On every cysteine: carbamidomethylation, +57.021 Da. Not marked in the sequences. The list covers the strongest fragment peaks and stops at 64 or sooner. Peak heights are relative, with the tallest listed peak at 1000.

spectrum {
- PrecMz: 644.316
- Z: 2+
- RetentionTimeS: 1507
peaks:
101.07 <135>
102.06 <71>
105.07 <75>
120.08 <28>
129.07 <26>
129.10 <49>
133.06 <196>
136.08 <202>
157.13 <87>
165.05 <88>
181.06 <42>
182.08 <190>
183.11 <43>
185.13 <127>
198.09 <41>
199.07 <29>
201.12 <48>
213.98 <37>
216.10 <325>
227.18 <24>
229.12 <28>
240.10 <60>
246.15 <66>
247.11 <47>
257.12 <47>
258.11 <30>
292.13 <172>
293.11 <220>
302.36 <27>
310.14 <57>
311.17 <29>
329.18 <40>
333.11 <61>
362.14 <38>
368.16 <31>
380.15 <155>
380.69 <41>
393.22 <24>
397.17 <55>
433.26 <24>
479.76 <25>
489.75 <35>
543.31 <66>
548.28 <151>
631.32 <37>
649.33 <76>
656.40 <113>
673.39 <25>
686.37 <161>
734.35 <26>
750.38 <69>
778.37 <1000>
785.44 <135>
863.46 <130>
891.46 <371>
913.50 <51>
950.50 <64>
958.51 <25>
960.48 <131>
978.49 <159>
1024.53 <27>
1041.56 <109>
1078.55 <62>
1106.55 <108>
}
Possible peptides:
1. RLYDTEISQY: 0.99
PTMs: none
Chemical formula: C57H86N14O20
Cleavages seen: 7 of 9
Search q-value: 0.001
Measured neutral mass: 1286.617 Da
Specificity: one end was not made by the enzyme
Stretches of unproven order: R1-Y3
Interpreted peaks:
101.07,imm Q
102.06,imm E
136.08,imm Y
182.08,y1
183.11,IS-H2O internal
198.09,SQ-H2O internal
201.12,IS internal
216.10,SQ internal
292.13,y2-H2O
293.11,y2-NH3
310.14,y2
311.17,ISQ-H2O internal
329.18,ISQ internal
380.15,y3-NH3
380.69,b6-H2O(2+)
397.17,y3
433.26,b3
489.75,b8(2+)
548.28,b4
631.32,b5-H2O
649.33,b5
750.38,a6
778.37,b6
863.46,a7
891.46,b7
950.50,a8
960.48,b8-H2O
978.49,b8
1078.55,a9
1106.55,b9

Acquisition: Organism of origin: Legionella pneumophila. enzyme=trypsin. Instrument: Q Exactive, HCD.